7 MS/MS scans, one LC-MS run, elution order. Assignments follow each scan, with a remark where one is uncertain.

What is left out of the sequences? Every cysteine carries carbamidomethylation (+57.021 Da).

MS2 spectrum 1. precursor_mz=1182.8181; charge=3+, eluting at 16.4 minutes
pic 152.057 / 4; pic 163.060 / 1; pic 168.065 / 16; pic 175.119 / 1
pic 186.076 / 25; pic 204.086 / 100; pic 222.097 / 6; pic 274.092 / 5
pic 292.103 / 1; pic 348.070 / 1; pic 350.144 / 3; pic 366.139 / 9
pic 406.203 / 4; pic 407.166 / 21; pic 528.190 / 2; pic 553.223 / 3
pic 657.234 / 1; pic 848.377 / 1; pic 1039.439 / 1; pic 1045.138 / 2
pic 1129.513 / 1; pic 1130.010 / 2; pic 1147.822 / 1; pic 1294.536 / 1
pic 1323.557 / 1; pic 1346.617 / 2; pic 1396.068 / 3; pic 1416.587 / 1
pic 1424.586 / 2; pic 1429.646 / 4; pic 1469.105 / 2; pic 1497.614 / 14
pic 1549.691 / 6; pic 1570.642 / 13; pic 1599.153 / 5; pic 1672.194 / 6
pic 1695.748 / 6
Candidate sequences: unidentified

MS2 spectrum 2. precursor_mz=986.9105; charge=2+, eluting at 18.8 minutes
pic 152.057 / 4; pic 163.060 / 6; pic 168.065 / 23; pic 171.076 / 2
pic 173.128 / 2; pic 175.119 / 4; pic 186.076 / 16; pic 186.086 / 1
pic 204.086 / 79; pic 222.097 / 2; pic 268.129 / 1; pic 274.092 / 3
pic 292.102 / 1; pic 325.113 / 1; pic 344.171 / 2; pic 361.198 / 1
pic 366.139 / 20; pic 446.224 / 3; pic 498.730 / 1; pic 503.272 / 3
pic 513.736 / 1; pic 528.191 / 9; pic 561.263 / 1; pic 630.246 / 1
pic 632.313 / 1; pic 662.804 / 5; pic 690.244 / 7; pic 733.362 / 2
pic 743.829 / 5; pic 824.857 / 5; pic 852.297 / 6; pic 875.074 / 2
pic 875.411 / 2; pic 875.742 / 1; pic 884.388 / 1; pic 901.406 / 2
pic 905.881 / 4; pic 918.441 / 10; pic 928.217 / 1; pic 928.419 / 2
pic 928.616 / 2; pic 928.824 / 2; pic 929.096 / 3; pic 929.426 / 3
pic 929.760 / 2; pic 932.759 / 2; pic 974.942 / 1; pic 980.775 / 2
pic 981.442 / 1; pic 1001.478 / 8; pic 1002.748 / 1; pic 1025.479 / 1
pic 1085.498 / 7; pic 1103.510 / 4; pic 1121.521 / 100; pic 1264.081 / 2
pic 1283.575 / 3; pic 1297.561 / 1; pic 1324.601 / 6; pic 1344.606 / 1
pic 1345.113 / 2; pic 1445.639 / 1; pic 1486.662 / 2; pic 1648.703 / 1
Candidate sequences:
#1 NATEAAWR with an N-glycan of about 1054 Da, composition not settled (0.90)
Annotated peaks:
Y1: 1121.521
HexNAc: 204.086
HexNAc-2H2O: 168.065
HexHexNAc: 366.139
HexNAc-H2O: 186.076
Y0: 918.441
Hex2HexNAc: 528.191
Y2: 1324.601
Y4²⁺: 824.857
Y3²⁺: 743.829
Y2²⁺: 662.804
Y5²⁺: 905.881
y1: 175.119
y4: 503.272
y6: 733.362
Y3: 1486.662
y2-NH3: 344.171
Y1²⁺: 561.263
y5: 632.313
y2: 361.198
Y4: 1648.703
b2: 186.086

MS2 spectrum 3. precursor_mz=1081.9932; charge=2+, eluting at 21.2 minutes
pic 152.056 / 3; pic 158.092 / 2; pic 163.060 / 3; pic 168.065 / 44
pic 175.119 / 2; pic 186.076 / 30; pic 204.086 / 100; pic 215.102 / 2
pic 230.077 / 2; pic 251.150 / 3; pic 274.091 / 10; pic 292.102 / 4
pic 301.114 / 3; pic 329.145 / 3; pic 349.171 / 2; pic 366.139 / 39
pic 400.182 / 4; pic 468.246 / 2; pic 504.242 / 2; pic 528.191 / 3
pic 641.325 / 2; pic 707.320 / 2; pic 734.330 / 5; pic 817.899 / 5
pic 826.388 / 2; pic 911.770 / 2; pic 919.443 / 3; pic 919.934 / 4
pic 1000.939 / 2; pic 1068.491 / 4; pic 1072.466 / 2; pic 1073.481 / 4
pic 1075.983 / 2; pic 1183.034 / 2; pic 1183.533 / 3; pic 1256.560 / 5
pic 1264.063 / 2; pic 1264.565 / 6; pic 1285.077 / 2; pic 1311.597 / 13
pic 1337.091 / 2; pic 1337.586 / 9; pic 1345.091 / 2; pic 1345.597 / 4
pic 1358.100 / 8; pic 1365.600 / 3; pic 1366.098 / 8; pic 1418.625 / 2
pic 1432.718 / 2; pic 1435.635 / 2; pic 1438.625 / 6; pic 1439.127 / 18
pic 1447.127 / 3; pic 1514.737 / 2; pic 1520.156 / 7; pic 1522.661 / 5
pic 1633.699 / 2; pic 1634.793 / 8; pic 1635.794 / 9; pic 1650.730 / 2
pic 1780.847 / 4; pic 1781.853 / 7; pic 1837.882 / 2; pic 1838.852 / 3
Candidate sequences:
#1 IHQNITYQVCR carrying about 730 Da of N-glycan of unsettled composition, taking the precursor as the M+1 isotope peak (0.90)
Annotated peaks:
HexNAc: 204.086
HexNAc-2H2O: 168.065
HexHexNAc: 366.139
HexNAc-H2O: 186.076
Y1 iso1: 1635.794
Y1: 1634.793
Y1²⁺: 817.899
Y2²⁺: 919.443
b2: 251.150
Hex2HexNAc: 528.191
y6: 826.388
y1: 175.119
y1-NH3: 158.092
Y2: 1837.882

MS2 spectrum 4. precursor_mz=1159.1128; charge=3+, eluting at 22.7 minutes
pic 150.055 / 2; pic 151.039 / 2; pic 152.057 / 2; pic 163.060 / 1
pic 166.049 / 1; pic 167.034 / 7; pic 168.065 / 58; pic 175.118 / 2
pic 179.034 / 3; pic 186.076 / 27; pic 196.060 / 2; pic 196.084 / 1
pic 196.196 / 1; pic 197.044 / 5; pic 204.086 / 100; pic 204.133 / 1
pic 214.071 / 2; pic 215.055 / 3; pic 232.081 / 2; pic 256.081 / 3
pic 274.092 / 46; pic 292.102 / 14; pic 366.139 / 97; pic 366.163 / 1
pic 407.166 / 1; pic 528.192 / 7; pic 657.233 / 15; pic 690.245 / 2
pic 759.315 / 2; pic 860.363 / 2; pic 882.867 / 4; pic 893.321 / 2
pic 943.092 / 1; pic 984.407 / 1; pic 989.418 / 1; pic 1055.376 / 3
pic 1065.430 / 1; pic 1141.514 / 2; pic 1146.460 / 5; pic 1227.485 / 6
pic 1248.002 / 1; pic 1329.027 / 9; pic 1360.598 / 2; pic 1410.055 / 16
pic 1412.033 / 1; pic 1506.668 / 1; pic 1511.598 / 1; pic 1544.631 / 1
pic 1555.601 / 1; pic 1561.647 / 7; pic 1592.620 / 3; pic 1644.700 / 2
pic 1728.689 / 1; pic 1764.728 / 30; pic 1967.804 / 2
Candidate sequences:
#1 ISEEN[Glycan:HexNAc4Hex5NeuAc1]ETTCYMGK (0.90)
Mass error: -1.2 ppm
Intensity explained: 82%
Annotated peaks:
HexNAc: 204.086
HexHexNAc: 366.139
HexNAc-2H2O: 168.065
NeuAc-H2O: 274.092
Y1: 1764.728
HexNAc-H2O: 186.076
HexHexNAcNeuAc: 657.233
NeuAc: 292.102
Y0: 1561.647
Hex2HexNAc: 528.192
b10: 1227.485
Y4²⁺: 1146.460
Y1²⁺: 882.867
Y2: 1967.804
y7: 860.363
y6: 759.315
y2: 204.133
Y2²⁺: 984.407
Y3²⁺: 1065.430
y8: 989.418

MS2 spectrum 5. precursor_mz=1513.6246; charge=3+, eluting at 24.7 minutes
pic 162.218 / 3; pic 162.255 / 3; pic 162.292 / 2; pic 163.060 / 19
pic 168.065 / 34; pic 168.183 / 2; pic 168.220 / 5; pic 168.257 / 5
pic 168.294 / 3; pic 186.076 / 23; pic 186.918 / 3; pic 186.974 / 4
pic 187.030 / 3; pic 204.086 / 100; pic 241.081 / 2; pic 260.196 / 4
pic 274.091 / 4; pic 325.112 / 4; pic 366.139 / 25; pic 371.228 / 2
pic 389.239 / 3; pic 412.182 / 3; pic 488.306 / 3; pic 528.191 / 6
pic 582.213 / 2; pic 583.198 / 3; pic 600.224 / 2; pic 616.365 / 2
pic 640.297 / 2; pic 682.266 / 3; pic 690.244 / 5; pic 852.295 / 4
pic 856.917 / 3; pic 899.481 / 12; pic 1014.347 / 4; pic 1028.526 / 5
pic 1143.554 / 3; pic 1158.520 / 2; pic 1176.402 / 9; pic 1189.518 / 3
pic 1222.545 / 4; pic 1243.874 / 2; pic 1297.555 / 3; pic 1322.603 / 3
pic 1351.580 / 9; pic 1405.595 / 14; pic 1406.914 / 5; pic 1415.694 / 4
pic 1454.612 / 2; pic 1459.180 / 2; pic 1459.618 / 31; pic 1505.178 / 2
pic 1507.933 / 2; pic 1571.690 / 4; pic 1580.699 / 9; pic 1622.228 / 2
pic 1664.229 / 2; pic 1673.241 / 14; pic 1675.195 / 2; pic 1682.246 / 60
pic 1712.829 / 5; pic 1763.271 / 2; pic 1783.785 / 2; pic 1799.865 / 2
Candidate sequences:
#1 ENGTDTVQEEEESPAEGSKDEPGEQVELK carrying about 1378 Da of N-glycan of unsettled composition (0.90)
Annotated peaks:
HexNAc: 204.086
Y1²⁺: 1682.246
HexNAc-2H2O: 168.065
HexHexNAc: 366.139
HexNAc-H2O: 186.076
y8: 899.481
Y0²⁺: 1580.699
Y5³⁺: 1351.580
Hex2HexNAc: 528.191
y16: 1712.829
y9: 1028.526
y13: 1415.694
y22²⁺: 1222.545
y2: 260.196
y3: 389.239
Y4³⁺: 1297.555
y24²⁺: 1322.603
PGEQ internal: 412.182
y10: 1143.554
Y2³⁺: 1189.518
y16²⁺: 856.917
y4: 488.306
Y2²⁺: 1783.785
y17: 1799.865
b6-H2O: 600.224
y5: 616.365
y21²⁺: 1158.520
y3-H2O: 371.228
PGEQVE internal: 640.297

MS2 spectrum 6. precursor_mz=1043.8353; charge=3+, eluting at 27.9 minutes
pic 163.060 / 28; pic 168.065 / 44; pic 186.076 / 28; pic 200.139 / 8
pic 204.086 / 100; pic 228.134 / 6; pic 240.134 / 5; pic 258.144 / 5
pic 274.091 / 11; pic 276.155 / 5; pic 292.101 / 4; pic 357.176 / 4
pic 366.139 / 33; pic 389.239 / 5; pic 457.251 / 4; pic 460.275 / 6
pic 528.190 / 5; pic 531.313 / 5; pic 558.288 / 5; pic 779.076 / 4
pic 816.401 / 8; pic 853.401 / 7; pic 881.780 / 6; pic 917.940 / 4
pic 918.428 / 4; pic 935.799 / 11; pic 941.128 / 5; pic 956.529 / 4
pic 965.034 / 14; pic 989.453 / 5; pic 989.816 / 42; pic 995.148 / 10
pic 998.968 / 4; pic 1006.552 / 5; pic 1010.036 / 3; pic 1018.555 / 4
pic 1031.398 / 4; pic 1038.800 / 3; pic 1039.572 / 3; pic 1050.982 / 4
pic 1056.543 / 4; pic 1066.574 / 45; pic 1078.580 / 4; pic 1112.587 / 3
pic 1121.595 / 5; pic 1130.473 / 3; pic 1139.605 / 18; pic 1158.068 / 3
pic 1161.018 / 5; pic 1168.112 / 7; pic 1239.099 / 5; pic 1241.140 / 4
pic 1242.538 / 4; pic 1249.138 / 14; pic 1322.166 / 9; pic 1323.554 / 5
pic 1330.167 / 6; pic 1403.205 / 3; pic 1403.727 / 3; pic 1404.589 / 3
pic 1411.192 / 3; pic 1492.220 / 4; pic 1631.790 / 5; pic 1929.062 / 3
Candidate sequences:
#1 NLEKNSTKQEILAALEK carrying about 1200 Da of N-glycan of unsettled composition (0.90)
Annotated peaks:
HexNAc: 204.086
Y1²⁺: 1066.574
HexNAc-2H2O: 168.065
HexHexNAc: 366.139
HexNAc-H2O: 186.076
Y1+Fuc²⁺: 1139.605
Y0²⁺: 965.034
Y3²⁺: 1249.138
a2: 200.139
Y2²⁺: 1168.112
Y4²⁺: 1330.167
y4: 460.275
b2: 228.134
Hex2HexNAc: 528.190
y2-H2O: 258.144
y2: 276.155
y3: 389.239
Y5³⁺: 941.128
y5: 531.313
Y2³⁺: 779.076
b3: 357.176
Y2+Fuc²⁺: 1241.140
Y0: 1929.062
Y5²⁺: 1411.192

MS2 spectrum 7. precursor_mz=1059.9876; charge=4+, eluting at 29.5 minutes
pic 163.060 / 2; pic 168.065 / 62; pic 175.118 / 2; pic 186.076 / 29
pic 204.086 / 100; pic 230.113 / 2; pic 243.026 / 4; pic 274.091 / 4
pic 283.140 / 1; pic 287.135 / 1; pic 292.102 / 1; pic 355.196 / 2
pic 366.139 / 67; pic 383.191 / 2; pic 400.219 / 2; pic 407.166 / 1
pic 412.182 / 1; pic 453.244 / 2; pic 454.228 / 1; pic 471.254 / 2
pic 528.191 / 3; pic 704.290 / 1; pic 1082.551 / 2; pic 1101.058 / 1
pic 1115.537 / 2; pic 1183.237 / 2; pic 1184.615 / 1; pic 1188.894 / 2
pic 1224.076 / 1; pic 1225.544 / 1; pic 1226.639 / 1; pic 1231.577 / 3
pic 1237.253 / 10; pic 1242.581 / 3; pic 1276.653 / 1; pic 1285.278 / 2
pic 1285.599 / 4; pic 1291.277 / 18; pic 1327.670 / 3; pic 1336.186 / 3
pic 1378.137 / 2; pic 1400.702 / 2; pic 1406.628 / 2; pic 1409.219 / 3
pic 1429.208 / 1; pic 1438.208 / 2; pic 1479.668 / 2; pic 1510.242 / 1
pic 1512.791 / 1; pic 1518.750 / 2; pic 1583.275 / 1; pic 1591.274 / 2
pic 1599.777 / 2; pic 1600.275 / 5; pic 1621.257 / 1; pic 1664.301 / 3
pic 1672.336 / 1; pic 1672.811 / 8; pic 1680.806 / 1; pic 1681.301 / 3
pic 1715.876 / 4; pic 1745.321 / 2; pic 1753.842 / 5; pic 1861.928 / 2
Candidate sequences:
#1 QTGLAPGQEYEISLHIVKNNTR with an N-glycan of about 1769 Da, composition not settled (0.90)
Annotated peaks:
HexNAc: 204.086
HexHexNAc: 366.139
HexNAc-2H2O: 168.065
HexNAc-H2O: 186.076
Y4²⁺ iso1: 1600.275
Y5²⁺ iso1: 1681.301
Hex2HexNAc: 528.191
Y1²⁺: 1336.186
Y1+Fuc²⁺: 1409.219
b5: 471.254
Y4²⁺: 1599.777
b2: 230.113
b4-NH3: 383.191
b5-H2O: 453.244
Y3²⁺: 1518.750
b4: 400.219
y1: 175.118
b3: 287.135
Y5²⁺: 1680.806
PGQEYE internal: 704.290
PGQE internal: 412.182
PGQ internal: 283.140
b5-NH3: 454.228

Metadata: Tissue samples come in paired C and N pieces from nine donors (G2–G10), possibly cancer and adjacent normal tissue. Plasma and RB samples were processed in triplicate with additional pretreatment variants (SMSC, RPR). Protease: trypsin. Fragmentation: HCD.